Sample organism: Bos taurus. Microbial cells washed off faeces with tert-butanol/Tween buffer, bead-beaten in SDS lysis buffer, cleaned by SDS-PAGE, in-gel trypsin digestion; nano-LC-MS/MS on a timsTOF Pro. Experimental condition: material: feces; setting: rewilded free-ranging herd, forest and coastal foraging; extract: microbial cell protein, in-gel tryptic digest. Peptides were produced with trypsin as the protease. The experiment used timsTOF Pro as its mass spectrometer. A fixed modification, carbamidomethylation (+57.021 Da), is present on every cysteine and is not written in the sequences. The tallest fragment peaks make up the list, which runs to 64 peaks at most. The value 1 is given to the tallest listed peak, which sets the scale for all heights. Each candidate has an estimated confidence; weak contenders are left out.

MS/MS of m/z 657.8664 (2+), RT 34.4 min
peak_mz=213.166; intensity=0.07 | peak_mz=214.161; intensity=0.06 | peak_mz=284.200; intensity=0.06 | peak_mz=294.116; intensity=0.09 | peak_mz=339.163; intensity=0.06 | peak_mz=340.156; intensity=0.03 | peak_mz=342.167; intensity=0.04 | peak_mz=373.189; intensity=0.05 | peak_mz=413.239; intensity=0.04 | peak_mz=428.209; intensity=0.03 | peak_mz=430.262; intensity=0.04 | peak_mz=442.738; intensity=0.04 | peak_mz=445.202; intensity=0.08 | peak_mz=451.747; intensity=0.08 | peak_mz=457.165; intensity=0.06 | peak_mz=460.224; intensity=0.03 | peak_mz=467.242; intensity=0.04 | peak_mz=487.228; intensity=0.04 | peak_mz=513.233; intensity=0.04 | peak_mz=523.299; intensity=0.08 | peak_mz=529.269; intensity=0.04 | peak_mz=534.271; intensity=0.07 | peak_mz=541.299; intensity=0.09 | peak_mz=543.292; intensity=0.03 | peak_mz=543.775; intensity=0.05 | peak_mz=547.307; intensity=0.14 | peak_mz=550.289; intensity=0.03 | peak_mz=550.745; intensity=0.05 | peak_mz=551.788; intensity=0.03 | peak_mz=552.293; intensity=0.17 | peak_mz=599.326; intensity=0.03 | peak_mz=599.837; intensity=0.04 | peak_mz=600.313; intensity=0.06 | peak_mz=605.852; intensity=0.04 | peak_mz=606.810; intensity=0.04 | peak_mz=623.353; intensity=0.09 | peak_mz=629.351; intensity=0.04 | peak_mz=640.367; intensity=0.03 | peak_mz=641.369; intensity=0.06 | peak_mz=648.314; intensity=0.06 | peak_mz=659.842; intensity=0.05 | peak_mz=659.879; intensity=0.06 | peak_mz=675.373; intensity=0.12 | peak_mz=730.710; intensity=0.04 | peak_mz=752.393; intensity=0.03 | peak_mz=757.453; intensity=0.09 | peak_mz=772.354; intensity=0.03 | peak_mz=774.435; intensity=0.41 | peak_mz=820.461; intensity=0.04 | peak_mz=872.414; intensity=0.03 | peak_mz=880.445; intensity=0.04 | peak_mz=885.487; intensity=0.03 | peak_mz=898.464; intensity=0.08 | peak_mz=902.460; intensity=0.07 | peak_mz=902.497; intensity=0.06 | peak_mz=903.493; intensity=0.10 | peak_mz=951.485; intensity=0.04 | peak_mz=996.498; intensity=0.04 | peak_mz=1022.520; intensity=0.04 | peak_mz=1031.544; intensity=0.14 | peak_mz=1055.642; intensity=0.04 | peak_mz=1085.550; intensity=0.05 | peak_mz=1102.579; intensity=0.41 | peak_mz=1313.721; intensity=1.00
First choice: VLAEQVQESLAK, probability 99%
Mods: none
Formula: C57H99N15O20
Theoretical neutral mass: 1313.7191 Da
Error: -0.6 ppm
Intensity explained: 33%
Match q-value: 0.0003
Organism: Bos taurus
Precursor neutral mass: 1313.718 Da
Order not shown by the fragments: V1-L2, E8-K12
Fragment ions: 284.200 (b3); 413.239 (b4); 442.738 (y8-H2O^2); 451.747 (y8^2); 541.299 (b5); 547.307 (y5); 551.788 (y10^2); 599.326 (y11-H2O^2); 640.367 (b6); 675.373 (y6); 774.435 (y7); 880.445 (b8-NH3); 902.497 (y8); 1031.544 (y9); 1085.550 (y10-NH3); 1102.579 (y10)